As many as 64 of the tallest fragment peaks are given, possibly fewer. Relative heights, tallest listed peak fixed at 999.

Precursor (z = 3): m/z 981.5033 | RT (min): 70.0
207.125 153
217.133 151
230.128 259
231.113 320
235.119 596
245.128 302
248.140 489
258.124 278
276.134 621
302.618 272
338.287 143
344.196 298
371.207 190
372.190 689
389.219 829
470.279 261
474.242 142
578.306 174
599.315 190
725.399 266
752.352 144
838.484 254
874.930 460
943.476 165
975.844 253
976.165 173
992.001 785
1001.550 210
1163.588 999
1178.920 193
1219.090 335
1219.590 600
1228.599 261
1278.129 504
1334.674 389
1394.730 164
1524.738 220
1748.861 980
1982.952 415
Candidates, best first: {"QFLVEPFVPHPQETEYYINIHSVR": "strong, 90%"}
Modifications: none
Monoisotopic mass: 2941.4763 Da
Backbone bonds with an ion: 10 of 23
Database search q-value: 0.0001
Species: Aspergillus brasiliensis
Observed mass: 2941.488 Da
Order not shown by the fragments: Q1-F2, V4-E5, P6-V8, P11-E13, T14-Y16, N19-R24
Fragment assignments:
int PH-CO 207.125
int PF-CO 217.133
int PH 235.119
int PF 245.128
a(2) 248.140
b(2)-H2O 258.124
b(2) 276.134
y(3)-NH3 344.196
b(3)-H2O 371.207
b(3)-NH3 372.190
b(3) 389.219
b(4)-H2O 470.279
int PFVPH 578.306
b(5)-H2O 599.315
y(6) 725.399
y(7) 838.484
y(14)++ 874.930
y(15)++ 943.476
y(16)++ 992.001
y(8) 1001.550
y(19)++ 1163.588
y(20)-H2O++ 1219.090
y(20)-NH3++ 1219.590
y(11) 1394.730
y(14) 1748.861
y(16) 1982.952

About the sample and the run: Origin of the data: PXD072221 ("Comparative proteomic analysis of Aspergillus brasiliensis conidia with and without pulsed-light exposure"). Sample organism: Aspergillus brasiliensis CBS 101740. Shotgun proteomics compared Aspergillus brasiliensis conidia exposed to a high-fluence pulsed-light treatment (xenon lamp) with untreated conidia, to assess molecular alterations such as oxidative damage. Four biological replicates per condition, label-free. Sample conditions: strain: CBS 101740; material: conidia; treatment: pulsed light; dose: 1.24 J/cm2. For digestion, trypsin was used. Instrument for these spectra: Q Exactive HF.